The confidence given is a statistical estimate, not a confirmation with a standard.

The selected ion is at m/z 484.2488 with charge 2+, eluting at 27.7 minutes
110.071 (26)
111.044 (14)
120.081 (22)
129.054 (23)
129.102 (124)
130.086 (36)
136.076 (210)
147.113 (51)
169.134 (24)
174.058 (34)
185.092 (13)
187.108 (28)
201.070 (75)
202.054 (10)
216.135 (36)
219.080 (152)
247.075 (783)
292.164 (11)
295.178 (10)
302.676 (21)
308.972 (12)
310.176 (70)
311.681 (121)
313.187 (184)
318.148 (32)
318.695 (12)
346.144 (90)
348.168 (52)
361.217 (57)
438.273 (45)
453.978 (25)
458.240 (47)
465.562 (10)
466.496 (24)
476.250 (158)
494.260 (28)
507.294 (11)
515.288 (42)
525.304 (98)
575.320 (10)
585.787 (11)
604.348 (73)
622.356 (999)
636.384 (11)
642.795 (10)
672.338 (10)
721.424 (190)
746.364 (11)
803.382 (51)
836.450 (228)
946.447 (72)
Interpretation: MDVPSKYK [firm, 99%]
Modifications: none; Formula: C43H70N10O13S; Calculated monoisotopic mass: 966.4845 Da; Matched intensity: 86%
Identified fragments: {"y1-H2O": 129.102, "y1-NH3": 130.086, "immonium Y": 136.076, "y1": 147.113, "internal PS": 185.092, "internal SK": 216.135, "a2": 219.080, "b2": 247.075, "y2-H2O": 292.164, "internal PSK-H2O": 295.178, "y5-H2O++": 302.676, "y2": 310.176, "y5++": 311.681, "internal PSK": 313.187, "a3": 318.148, "b3": 346.144, "y6++": 361.217, "y3": 438.273, "internal PSKY": 476.250, "y4-H2O": 507.294, "y4": 525.304, "y5-H2O": 604.348, "y5": 622.356, "y6": 721.424, "b7-H2O": 803.382, "y7": 836.450}

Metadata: Species sampled: Homo sapiens. Proteins were proteolysed with trypsin. Fragmentation was carried out by HCD.